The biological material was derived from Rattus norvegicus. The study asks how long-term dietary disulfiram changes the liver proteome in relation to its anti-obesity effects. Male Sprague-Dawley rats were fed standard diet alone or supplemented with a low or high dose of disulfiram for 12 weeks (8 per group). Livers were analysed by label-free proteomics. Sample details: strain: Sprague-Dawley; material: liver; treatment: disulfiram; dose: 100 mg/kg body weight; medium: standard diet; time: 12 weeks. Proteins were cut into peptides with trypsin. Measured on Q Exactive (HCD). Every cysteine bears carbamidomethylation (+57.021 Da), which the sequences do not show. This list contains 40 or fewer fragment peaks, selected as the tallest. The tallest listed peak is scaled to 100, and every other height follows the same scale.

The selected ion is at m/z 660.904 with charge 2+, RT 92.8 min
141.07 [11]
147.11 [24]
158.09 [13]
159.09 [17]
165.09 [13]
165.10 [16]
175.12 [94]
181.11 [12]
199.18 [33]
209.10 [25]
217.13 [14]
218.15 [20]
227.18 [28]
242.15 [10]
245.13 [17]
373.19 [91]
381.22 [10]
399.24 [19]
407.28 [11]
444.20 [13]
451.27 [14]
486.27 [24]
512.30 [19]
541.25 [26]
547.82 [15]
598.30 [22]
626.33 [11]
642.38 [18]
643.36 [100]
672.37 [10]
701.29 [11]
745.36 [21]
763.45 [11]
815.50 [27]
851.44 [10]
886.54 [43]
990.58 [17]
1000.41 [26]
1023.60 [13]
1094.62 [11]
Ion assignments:
- y1 +K, 147.11
- y2 +A, 218.15
- y8, 815.50
- y9 +A, 886.54
- y10 +H, 1023.60
- y10++, 512.30
- y11++ +A, 547.82
- b2 +LI, 227.18
- b8, 763.45
- b10 +LN, 990.58
- a2, 199.18
Leading candidate: LIAHAGSLLNLAK (very strong, 99%)
Modifications: none
Molecular formula: C60H105N17O16
Theoretical neutral mass: 1319.7925 Da
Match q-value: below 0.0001
Species: Rattus norvegicus
Observed mass: 1319.793 Da